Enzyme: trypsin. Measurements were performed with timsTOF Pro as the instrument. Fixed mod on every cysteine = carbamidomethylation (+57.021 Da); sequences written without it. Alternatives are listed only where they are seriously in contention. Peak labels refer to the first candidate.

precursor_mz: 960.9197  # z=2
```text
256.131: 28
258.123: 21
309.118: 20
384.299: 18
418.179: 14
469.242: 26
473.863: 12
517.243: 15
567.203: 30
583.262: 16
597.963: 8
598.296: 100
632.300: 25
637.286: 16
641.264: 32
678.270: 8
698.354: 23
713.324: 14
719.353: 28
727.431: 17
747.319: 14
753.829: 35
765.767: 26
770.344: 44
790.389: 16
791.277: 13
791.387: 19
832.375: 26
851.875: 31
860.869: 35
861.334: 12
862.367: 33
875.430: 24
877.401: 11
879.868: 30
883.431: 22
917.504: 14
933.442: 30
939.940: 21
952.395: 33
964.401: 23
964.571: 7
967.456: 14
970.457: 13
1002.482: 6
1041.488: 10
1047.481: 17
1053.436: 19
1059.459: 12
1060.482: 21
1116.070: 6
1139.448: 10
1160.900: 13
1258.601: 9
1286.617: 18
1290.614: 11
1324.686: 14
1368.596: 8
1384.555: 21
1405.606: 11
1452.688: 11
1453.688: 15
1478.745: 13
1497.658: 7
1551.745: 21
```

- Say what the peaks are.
  y4 = 598.30; y5 +D = 713.32; y6 +G = 770.34; y7 +L = 883.43; y8 +S = 970.46; y9 +A = 1041.49; y15++ = 860.87; b4 = 418.18; b5 +V = 517.24; b7-H2O = 747.32

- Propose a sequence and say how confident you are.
  TVCGVM[+15.9949]TDASLGDPYYR
Confidence in the match: good, 90%
Other candidates: -

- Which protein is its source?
  Thymus-specific serine protease (prss59, A0ABM3DM52, Salmo salar), residues 301 to 317; it is shared, with other genes numbering 1.

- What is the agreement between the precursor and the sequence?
  Calculated m/z: 960.9270; error: -7.5 ppm.

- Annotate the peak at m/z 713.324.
  The ion observed at m/z 713.324 is y5. It represents the last 5 residues (DPYYR), charge 1+.

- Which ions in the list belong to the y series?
  y4, y5, y6, y7, y8, y9 and y15.